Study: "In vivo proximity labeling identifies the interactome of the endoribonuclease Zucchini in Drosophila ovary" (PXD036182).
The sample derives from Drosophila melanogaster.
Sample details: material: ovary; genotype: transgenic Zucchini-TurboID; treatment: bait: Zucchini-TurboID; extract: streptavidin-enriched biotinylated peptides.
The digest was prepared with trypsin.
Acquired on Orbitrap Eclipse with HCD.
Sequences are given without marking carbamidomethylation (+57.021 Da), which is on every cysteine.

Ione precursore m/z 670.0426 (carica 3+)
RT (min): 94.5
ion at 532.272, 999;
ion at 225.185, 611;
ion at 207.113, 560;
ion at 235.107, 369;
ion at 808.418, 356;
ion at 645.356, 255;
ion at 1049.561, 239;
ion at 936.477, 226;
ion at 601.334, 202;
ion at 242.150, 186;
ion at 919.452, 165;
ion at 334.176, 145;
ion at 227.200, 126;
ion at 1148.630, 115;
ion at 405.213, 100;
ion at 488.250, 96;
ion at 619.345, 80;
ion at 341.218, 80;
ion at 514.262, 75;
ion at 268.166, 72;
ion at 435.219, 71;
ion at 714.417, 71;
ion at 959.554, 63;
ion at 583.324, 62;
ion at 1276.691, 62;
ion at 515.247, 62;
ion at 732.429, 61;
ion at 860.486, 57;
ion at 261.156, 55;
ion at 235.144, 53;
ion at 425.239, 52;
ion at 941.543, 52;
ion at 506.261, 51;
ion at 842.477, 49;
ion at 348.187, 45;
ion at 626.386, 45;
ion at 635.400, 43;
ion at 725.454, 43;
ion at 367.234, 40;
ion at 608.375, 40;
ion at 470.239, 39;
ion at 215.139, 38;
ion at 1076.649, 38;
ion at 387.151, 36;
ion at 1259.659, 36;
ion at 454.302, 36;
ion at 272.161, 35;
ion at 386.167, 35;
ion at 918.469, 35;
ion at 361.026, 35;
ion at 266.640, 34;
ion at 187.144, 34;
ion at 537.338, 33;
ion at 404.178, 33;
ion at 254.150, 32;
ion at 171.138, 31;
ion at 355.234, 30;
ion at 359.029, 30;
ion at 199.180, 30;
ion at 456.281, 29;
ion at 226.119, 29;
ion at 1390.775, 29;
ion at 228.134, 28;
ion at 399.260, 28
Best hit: SFVATIIQVLQYLPSSNK
Certainty: 0.99
Elemental formula: C93H150N22O27 | Theoretical neutral mass: 2007.1041 Da | Explained intensity: 78% | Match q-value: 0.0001 | Neutral mass: 2007.106 Da | Order not shown by the fragments: S1-F2, N17-K18
Annotated peaks:
- int(TI-CO), 187.144
- a2, 207.113
- int(TI), 215.139
- int(QV), 228.134
- b2, 235.107
- int(IQ), 242.150
- int(VAT-H2O), 254.150
- y2, 261.156
- y5 2+, 266.640
- int(VAT), 272.161
- b3, 334.176
- int(IQV), 341.218
- y3, 348.187
- int(IIQ), 355.234
- int(PSSN), 386.167
- int(ATII), 399.260
- b4, 405.213
- y4, 435.219
- int(IIQV), 454.302
- int(TIIQ), 456.281
- b5-H2O, 488.250
- b5, 506.261
- y5-H2O, 514.262
- y5-NH3, 515.247
- y5, 532.272
- b6-H2O, 601.334
- b6, 619.345
- y6, 645.356
- b7-H2O, 714.417
- b7, 732.429
- y7, 808.418
- b8-H2O, 842.477
- b8, 860.486
- y8-H2O, 918.469
- y8-NH3, 919.452
- y8, 936.477
- b9-H2O, 941.543
- b9, 959.554
- y9, 1049.561
- y10, 1148.630
- y11-NH3, 1259.659
- y11, 1276.691